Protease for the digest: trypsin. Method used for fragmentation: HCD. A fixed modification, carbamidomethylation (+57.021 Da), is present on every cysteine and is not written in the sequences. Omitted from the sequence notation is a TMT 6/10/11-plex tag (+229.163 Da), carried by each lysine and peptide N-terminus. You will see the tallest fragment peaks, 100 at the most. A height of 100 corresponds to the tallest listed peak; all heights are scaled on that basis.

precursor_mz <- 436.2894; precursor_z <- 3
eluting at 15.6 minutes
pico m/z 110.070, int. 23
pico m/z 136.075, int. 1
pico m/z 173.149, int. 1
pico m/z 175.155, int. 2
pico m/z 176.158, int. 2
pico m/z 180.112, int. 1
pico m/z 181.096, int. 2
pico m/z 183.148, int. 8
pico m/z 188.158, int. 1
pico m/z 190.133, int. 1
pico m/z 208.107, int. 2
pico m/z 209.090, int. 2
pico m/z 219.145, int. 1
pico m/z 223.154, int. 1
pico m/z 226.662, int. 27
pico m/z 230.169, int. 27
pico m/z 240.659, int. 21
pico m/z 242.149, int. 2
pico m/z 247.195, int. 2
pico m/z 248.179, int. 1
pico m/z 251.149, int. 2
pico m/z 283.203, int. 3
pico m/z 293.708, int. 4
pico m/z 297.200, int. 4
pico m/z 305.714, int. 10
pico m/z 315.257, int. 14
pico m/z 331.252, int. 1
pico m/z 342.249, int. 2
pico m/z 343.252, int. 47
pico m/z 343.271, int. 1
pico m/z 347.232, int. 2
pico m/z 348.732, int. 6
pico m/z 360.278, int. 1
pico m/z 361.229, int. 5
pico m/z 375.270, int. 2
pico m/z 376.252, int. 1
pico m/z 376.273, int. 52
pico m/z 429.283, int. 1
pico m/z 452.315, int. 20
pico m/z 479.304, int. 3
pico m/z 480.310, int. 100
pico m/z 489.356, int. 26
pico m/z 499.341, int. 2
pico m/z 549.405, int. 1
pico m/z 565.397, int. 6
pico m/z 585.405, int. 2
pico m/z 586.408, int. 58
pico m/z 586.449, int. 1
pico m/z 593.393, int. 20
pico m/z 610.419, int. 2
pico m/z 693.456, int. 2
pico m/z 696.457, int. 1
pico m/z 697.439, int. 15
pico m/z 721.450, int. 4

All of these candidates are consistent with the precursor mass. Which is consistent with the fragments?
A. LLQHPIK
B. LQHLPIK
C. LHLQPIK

Best fit: C
Looking at matched b and y ions, we get 7 for A, 7 for B and 11 for C.

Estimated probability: 98%
Peaks accounted for: y1+ at 376.273 | y2+ at 489.356 | y3+ at 586.408 | y3++ at 293.708 | b1+ at 343.252 | b2+ at 480.310 | b2++ at 240.659 | b3+ at 593.393 | b3++ at 297.200 | b4+ at 721.450 | b4++ at 361.229 | y4-H2O+ at 696.457 | y4-NH3+ at 697.439 | a1+ at 315.257 | a2+ at 452.315 | a3+ at 565.397 | a4+ at 693.456 | HL-CO internal at 223.154 | LQ internal at 242.149 | HL internal at 251.149 | imm H at 110.070 | whole tag at 230.169